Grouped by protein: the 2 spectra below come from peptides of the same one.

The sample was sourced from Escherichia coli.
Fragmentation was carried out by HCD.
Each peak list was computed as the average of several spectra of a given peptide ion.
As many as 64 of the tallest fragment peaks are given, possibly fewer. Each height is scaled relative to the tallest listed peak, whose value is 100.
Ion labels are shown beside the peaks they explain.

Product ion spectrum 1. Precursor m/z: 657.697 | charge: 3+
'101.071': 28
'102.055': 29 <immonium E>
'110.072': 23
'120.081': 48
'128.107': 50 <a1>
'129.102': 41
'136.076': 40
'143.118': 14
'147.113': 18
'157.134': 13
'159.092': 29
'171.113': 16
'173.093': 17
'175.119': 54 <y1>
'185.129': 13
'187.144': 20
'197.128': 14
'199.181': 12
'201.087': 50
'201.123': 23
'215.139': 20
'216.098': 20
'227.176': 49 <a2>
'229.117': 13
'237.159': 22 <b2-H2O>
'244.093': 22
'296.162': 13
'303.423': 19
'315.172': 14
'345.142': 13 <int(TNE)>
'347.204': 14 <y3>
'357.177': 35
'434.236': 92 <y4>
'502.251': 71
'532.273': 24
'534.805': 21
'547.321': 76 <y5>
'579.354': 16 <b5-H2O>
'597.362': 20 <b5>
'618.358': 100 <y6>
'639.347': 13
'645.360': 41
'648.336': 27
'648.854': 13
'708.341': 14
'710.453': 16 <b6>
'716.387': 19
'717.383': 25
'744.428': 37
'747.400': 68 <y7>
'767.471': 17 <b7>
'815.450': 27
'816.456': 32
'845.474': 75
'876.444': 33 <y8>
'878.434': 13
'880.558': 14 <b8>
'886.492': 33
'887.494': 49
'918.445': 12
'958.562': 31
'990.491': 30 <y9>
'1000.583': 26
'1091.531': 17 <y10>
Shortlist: {"[Acetyl]-LVDKVIGITNEEAISTAR": "90%", "LVDK[Acetyl]VIGITNEEAISTAR": "5%"}

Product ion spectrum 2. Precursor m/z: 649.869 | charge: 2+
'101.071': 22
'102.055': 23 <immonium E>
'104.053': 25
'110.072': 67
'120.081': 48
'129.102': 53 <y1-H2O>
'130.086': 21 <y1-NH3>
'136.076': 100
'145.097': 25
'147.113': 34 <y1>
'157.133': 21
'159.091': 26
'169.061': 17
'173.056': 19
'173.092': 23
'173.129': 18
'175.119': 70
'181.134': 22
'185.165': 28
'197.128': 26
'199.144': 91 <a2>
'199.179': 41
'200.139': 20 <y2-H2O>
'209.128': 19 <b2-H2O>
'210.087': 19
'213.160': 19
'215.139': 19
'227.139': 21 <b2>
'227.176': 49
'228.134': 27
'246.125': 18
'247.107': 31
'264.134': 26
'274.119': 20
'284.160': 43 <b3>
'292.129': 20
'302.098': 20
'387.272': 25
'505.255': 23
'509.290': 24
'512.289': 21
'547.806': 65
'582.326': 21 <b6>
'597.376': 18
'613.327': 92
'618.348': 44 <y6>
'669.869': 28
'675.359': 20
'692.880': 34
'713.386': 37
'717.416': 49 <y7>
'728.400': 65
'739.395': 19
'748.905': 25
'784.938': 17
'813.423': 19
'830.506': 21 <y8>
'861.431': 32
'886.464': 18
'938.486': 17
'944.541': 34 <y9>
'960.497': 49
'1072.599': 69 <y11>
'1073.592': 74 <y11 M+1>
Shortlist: {"[Acetyl]-ALGANLVLTEGAK": "99%"}

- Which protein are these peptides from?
  Cysteine synthase A (cysK, P0ABK5).

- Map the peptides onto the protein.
  ALGANLVLTEGAK (106-118), LVDKVIGITNEEAISTAR (243-260).

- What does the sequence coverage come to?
  The coverage comes to 31 of 323 residues, or 10%.